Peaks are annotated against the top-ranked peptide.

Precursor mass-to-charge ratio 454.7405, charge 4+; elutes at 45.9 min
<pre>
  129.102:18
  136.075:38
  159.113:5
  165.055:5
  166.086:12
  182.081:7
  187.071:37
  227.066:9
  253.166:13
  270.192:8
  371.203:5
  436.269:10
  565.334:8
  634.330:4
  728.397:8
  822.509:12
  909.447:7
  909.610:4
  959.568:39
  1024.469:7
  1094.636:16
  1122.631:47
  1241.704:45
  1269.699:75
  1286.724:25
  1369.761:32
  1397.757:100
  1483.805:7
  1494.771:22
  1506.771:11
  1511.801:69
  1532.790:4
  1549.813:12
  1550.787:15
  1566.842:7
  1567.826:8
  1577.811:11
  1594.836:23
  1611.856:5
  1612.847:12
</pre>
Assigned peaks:
b2	270.192
b6	822.509
b7	959.568
b8	1122.631
b9	1269.699
b10	1397.757
b11	1511.801
b12	1612.847
y2-NH3	187.071
b2-NH3	253.166
b11-NH3	1494.771
b12-H2O	1594.836
a8	1094.636
a9	1241.704
a10	1369.761
a11	1483.805
immonium Y	136.075
Sequence: IRPLWRHYFQNTQG, probability 99%
Modifications: none; Formula: C84H122N26O20; Monoisotopic mass: 1814.9329 Da; Explained intensity: 74%; Bonds covered: 8 of 13; Observed mass: 1814.933 Da

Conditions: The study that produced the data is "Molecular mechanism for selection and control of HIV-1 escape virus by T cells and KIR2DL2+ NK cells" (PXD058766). The study covers Homo sapiens and Human immunodeficiency virus 1. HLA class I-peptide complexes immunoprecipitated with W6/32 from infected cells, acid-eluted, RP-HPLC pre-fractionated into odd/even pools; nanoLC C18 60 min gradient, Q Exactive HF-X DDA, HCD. Experimental condition: strain: CD4.221-C*12:02; material: B lymphoblastoid cells; treatment: HIV-1 NL4-3 PolV472A infection; genotype: virus Pol V472A mutant; time: 3 days post infection; extract: HLA class I peptides (W6/32 immunoprecipitation); fraction: even fraction pool. A protease was not used on the sample before the peptides were measured.